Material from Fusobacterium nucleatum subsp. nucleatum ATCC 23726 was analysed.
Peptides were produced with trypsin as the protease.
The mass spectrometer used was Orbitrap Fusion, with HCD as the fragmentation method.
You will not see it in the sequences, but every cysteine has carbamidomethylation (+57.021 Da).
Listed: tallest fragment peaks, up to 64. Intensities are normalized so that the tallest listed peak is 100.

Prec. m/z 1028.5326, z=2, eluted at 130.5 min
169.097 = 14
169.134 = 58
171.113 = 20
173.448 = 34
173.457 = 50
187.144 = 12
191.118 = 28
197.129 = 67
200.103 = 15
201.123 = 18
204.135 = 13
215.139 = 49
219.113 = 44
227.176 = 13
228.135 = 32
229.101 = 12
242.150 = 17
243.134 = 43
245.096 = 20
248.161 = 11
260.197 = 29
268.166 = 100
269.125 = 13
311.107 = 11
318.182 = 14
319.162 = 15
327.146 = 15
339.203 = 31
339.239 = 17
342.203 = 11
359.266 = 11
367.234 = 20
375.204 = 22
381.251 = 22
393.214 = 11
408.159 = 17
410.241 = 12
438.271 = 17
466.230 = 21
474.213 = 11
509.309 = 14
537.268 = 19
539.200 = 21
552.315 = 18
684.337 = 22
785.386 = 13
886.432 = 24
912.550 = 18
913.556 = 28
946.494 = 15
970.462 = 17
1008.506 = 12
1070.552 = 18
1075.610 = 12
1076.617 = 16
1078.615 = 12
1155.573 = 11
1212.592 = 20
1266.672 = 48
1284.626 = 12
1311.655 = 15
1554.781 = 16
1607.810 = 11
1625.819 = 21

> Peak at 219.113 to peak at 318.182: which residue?
Here the gap is 99.069, a match for valine (V) with its residue mass of 99.068.

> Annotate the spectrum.
191.118 a2+; 204.135 y2+; 219.113 b2+; 318.182 b3+; 319.162 y3+; 466.230 y4+; 537.268 y5+; 684.337 y6+; 785.386 y7+; 886.432 y8+; 1070.552 y10+; 1266.672 y12+

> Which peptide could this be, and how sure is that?
#1 AFVQASWPVAITTFAFDGK (confidence 99%)

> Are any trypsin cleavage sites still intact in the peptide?
Count: 0.

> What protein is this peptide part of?
Ion-translocating oxidoreductase complex subunit D (rnfD, D5RF79), residues 129 to 147.

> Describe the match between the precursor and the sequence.
The computed m/z is 1028.5306; the error is therefore +2.0 ppm.

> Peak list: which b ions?
b2 and b3.